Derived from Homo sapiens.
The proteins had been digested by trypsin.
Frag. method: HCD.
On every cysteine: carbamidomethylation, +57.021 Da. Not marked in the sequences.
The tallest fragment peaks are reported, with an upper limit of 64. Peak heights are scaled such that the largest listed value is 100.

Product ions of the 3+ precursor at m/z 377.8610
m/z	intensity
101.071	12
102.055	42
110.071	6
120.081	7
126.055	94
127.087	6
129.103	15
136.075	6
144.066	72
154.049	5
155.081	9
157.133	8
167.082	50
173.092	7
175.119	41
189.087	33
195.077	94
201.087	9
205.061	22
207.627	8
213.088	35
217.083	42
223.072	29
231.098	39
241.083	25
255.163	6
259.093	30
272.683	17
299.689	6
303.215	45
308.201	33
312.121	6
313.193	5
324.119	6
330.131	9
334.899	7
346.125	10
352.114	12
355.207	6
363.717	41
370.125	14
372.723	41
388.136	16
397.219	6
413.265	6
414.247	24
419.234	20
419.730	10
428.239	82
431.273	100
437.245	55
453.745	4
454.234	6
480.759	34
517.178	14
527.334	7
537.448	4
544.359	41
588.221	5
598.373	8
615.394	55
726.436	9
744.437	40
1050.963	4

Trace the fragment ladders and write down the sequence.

Given a precursor m/z of 377.8610 and a charge of 3+, the neutral mass equals 1130.561 Da.

From the C-terminus, the y series, with water plus one proton (19.018) as its origin:
y1 175.119: +156.101 = R
y2 303.215: +128.096 = K
y3 431.273: +128.058 = Q
y4 544.359: +113.086 = L/I
y5 615.394: +71.035 = A
y6 744.437: +129.043 = E
MH+ minus the last y ion: 387.13 = a gap that this step does not resolve

We read the b series from the N-terminus, starting from a proton (1.007):
b2 259.093: +258.086 = tentatively E + E
b3 388.136: +129.043 = E
b4 517.178: +129.042 = E
b5 588.221: +71.043 = A

Partial sequence: {258.086}EEALQKR. Mass does not tell L from I, so L stands for either.

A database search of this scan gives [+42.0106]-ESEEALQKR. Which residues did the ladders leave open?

The gap of 258.086 is [+42.0106]-ES, calculated 258.085.
Its calculated mass is 1130.557 Da, and the precursor gives 1130.561.

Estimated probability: 99%
Labelled peaks:
- y3+, 431.273
- y7-H2O++, 428.239
- a1+, 144.066
- y5+, 615.394
- y7++, 437.245
- y2+, 303.215
- Imm-E, 102.055
- int SE, 217.083
- y6++, 372.723
- y6-H2O++, 363.717
- y4+, 544.359
- y1+, 175.119
- y6+, 744.437
- a2+, 231.098
- y8++, 480.759
- int SE-CO, 189.087
- y5++, 308.201
- b2+, 259.093
- b2-H2O+, 241.083
- y3-NH3+, 414.247
- y4++, 272.683
- b3+, 388.136
- b4+, 517.178
- b3-H2O+, 370.125
- Imm-Q, 101.071
- int SEE, 346.125
- int EEA, 330.131
- int EA, 201.087
- y3-NH3++, 207.627
- y5-NH3+, 598.373
- y4-NH3+, 527.334
- int EA-CO, 173.092
- int EEA-H2O, 312.121
- y3-H2O+, 413.265
- y5-NH3++, 299.689
- b5+, 588.221